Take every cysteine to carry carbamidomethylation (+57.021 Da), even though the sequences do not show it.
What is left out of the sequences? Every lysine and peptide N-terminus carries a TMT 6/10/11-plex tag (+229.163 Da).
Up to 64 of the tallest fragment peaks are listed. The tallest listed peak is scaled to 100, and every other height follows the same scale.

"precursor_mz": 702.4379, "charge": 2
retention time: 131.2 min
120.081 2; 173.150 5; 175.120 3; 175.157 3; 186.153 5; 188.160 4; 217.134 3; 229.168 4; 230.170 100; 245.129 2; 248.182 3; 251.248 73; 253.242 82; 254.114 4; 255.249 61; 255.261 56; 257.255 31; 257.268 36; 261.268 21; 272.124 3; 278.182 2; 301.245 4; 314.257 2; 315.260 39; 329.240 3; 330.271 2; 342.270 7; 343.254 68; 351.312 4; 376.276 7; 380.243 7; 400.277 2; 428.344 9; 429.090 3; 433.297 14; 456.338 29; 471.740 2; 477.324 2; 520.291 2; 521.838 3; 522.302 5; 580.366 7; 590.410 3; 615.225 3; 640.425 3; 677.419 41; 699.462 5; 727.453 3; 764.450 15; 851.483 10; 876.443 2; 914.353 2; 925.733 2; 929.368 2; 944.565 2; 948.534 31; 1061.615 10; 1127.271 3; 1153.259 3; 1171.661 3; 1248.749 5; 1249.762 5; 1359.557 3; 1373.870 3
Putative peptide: LLPSSPFGK (near certain)
Molecular formula: C61[13C]8H112N12[15N]2O16; Explained intensity: 45%; Bond coverage: 8 of 8; From protein: Glutathione S-transferase omega (A0A3Q2DAH8); Residues: 100-108; Organism: Cyprinodon variegatus; Neutral mass: 1402.861 Da; Order not fixed by the main ion series: none
Fragment assignments:
120.081 2 = imm F; 173.150 5 = n/a; 175.120 3 = n/a; 175.157 3 = n/a; 186.153 5 = n/a; 188.160 4 = n/a; 217.134 3 = n/a; 229.168 4 = n/a; 230.170 100 = intact tag; 245.129 2 = n/a; 248.182 3 = n/a; 251.248 73 = n/a; 253.242 82 = n/a; 254.114 4 = int(PSS-H2O); 255.249 61 = n/a; 255.261 56 = n/a; 257.255 31 = n/a; 257.268 36 = n/a; 261.268 21 = n/a; 272.124 3 = int(PSS); 278.182 2 = n/a; 301.245 4 = n/a; 314.257 2 = n/a; 315.260 39 = a1; 329.240 3 = n/a; 330.271 2 = n/a; 342.270 7 = n/a; 343.254 68 = b1; 351.312 4 = n/a; 376.276 7 = y1; 380.243 7 = n/a; 400.277 2 = n/a; 428.344 9 = a2; 429.090 3 = n/a; 433.297 14 = y2; 456.338 29 = b2; 471.740 2 = n/a; 477.324 2 = n/a; 520.291 2 = n/a; 521.838 3 = n/a; 522.302 5 = n/a; 580.366 7 = y3; 590.410 3 = n/a; 615.225 3 = n/a; 640.425 3 = b4; 677.419 41 = y4; 699.462 5 = a5; 727.453 3 = b5; 764.450 15 = y5; 851.483 10 = y6; 876.443 2 = n/a; 914.353 2 = n/a; 925.733 2 = n/a; 929.368 2 = n/a; 944.565 2 = n/a; 948.534 31 = y7; 1061.615 10 = y8; 1127.271 3 = n/a; 1153.259 3 = n/a; 1171.661 3 = n/a; 1248.749 5 = n/a; 1249.762 5 = n/a; 1359.557 3 = n/a; 1373.870 3 = n/a

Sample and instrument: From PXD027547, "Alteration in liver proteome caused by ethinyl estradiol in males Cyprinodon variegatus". organism=Cyprinodon variegatus. Proteolysis: trypsin. The measurements were made on LTQ Orbitrap Elite.